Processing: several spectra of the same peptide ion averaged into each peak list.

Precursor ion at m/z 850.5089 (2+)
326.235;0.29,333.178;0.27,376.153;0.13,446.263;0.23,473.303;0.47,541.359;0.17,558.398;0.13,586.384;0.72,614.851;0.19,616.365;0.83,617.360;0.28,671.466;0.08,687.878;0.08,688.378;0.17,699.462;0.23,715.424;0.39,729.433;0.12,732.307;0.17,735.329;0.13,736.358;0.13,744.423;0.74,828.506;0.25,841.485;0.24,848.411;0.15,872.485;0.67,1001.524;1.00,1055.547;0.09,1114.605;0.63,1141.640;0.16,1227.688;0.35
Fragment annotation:
- 326.24: b3
- 333.18: y3
- 446.26: y4
- 473.30: b4
- 558.40: a5
- 586.38: b5
- 616.37: y6
- 617.36: y6 isotope
- 671.47: a6
- 687.88: y12++
- 699.46: b6
- 744.42: y7
- 828.51: b7
- 841.49: prec-H2O++
- 872.49: y8
- 1001.52: y9
- 1114.61: y10
- 1141.64: b10
- 1227.69: y11
Peptide call: IVLFLLEQQGLLASR - firm, 99%
Theoretical neutral mass: 1699.0032 Da; Bond coverage: 10 of 14; Order taken from the database: I1-L3, A13-R15

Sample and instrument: organism=Zea mays. Fragmented using CID.